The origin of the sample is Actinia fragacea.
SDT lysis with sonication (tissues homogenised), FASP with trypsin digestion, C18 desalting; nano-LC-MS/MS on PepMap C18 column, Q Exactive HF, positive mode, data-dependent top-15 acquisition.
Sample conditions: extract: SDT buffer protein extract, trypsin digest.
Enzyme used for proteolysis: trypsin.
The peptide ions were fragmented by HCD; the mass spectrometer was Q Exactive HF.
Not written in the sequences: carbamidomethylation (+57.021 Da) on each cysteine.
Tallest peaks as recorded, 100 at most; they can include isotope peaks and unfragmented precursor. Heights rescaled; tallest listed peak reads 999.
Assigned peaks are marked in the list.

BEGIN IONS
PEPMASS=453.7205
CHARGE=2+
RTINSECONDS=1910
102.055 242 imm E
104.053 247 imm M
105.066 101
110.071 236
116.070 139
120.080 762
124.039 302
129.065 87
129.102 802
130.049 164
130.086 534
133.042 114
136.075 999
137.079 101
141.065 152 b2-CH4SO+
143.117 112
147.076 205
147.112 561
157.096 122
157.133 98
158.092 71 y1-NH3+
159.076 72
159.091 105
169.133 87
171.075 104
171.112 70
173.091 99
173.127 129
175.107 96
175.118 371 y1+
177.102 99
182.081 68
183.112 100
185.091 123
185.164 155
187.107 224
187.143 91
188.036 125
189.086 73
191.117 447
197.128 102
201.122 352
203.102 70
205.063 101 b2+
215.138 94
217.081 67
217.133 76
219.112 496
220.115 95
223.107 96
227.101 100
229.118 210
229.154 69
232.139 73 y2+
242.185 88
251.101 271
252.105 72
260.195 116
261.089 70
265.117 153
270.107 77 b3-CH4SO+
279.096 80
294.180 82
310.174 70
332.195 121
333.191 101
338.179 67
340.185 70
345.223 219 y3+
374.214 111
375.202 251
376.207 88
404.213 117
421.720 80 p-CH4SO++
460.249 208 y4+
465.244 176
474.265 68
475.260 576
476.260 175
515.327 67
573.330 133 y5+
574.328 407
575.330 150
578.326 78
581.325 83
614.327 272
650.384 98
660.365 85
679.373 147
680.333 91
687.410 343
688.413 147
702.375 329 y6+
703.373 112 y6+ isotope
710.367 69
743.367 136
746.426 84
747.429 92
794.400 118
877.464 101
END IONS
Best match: GM[+15.9949]EIDLGR [90%]
Share of listed intensity explained: 14%
Bond coverage: 6 of 7